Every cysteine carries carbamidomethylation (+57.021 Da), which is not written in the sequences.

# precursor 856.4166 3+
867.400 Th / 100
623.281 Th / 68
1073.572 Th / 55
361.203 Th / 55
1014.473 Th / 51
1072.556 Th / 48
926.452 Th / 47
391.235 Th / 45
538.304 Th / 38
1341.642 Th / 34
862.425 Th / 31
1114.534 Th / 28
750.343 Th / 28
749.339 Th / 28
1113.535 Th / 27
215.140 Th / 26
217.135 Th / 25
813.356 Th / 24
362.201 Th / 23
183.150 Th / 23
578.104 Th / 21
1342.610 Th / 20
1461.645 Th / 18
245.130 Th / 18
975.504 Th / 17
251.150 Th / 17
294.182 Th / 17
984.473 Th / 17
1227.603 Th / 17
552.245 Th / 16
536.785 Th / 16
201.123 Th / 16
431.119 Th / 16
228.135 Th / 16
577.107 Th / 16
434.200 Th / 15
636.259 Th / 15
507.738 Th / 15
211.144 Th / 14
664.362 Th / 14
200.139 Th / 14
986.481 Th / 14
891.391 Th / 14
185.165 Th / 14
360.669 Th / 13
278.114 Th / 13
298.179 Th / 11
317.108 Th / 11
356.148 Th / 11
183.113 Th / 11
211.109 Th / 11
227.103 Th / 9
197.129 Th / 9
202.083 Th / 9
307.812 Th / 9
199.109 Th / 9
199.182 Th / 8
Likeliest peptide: HLEGDAPFFVLNSDVICDFPFK
How sure: near certain
Molecular formula: C120H171N27O34S
Theoretical neutral mass: 2566.2202 Da
Precursor mass error: +3.0 ppm
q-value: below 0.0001
Measured neutral mass: 2566.228 Da
Fragment matches:
251.150: b2
294.182: y2
317.108: internal NSD
360.669: b7++
391.235: y3
434.200: b8++
507.738: b9++
538.304: y4
552.245: b5
623.281: b6
813.356: y6
867.400: b8
926.452: y7
986.481: a9
1014.473: b9
1113.535: b10
1114.534: b10 M+1

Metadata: The runs appear to be proteomic (1 µg total) injections of what may be sand samples, possibly extracted with acetic acid. They fall into two groups (e1 and e2) with three runs each. Proteolysis was carried out with trypsin. Fragmentation was carried out by HCD.